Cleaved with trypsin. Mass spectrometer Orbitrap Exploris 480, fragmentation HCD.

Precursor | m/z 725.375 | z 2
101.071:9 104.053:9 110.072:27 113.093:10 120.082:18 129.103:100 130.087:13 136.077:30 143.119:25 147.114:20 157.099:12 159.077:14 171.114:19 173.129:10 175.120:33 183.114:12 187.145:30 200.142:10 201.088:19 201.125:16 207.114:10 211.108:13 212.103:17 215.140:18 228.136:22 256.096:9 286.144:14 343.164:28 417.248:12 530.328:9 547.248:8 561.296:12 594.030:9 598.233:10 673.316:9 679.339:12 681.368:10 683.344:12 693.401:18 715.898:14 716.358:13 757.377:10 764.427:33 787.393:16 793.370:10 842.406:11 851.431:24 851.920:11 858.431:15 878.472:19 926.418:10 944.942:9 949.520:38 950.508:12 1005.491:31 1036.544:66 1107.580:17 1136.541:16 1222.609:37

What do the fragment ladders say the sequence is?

The neutral mass of the precursor (m/z 725.375, 2+) is 1448.735 Da.

From a start of water plus a proton (19.018), the y ions read from the C-terminal end:
y1 175.120: +156.102 = R
y3 417.248: +242.128 = a gap that may be E + L/I, or K + N (this step gives no order)
y4 530.328: +113.080 = L/I
y5 693.401: +163.073 = Y
y6 764.427: +71.026 = A
y7 878.472: +114.045 = N
y8 949.520: +71.048 = A
y9 1036.544: +87.024 = S
y10 1107.580: +71.036 = A
y11 1222.609: +115.029 = D
The whole peptide (MH+) lies 227.13 above the last y ion, matching a gap that may be A + R, or L/I + N, or Q + V (this step gives no order)

b series, N-terminal residue first, counted from a proton (1.007):
b2 228.136: +227.129 = a gap that may be A + R, or L/I + N, or Q + V (this step gives no order)
b3 343.164: +115.028 = D

That gives [227.129 Da]DASANAYL[242.128 Da]R; these steps do not settle the rest. Mass does not tell L from I, so L stands for either.

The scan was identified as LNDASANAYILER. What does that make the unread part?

227.129: LN, 227.127 by calculation
242.128: LE, 242.127 by calculation
Its calculated mass is 1448.726 Da, and the precursor gives 1448.735.

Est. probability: 99%
Marked peaks:
  136.077 imm Y
  175.120 y1
  200.142 a2
  211.108 b2-NH3
  228.136 b2
  343.164 b3
  417.248 y3
  530.328 y4
  693.401 y5
  716.358 parent-H2O 2+
  764.427 y6
  878.472 y7
  949.520 y8
  1036.544 y9
  1107.580 y10
  1222.609 y11